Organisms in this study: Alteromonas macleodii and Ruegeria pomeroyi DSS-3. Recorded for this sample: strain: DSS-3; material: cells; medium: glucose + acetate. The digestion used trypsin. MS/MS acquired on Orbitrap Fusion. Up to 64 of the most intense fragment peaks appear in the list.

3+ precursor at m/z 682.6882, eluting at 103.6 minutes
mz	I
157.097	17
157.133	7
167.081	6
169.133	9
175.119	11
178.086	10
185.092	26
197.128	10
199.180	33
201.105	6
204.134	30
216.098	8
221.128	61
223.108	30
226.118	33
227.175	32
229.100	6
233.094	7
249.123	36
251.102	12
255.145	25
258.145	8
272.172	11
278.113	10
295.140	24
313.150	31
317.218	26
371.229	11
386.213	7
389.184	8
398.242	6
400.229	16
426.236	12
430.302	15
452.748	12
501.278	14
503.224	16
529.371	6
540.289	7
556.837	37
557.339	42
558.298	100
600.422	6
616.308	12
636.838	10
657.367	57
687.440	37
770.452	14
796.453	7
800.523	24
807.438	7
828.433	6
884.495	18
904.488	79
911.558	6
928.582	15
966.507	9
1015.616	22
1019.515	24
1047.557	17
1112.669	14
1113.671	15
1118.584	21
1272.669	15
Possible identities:
* LLMTSPMPQYNLVGTGAPR (confidence 99%)
Mods: none; Calculated monoisotopic mass: 2045.0438 Da; Error: -0.5 ppm; Intensity explained: 37%; Backbone bonds with an ion: 11 of 18; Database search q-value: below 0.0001; Measured neutral mass: 2045.043 Da
Peak annotations: 175.119 (y1); 199.180 (a2); 216.098 (int(GTG)); 226.118 (int(GAP)); 227.175 (b2); 255.145 (y2-NH3); 258.145 (int(VGT)); 272.172 (y2); 371.229 (int(LVGT)); 389.184 (int(PQY)); 400.229 (y4); 501.278 (y5); 503.224 (int(PQYN)); 540.289 (y6-H2O); 558.298 (y6); 616.308 (int(PQYNL)); 636.838 (y12^2); 657.367 (y7); 770.452 (y8); 884.495 (y9); 1047.557 (y10); 1272.669 (y12)
Probably co-isolated: YSPSQISAVILGK, 2+, precursor 681.88. Ions: 204.134 (y2); 251.102 (b2); 317.218 (y3); 430.302 (y4); 529.371 (y5); 687.440 (y7); 800.523 (y8); 928.582 (y9); 1015.616 (y10); 1112.669 (y11)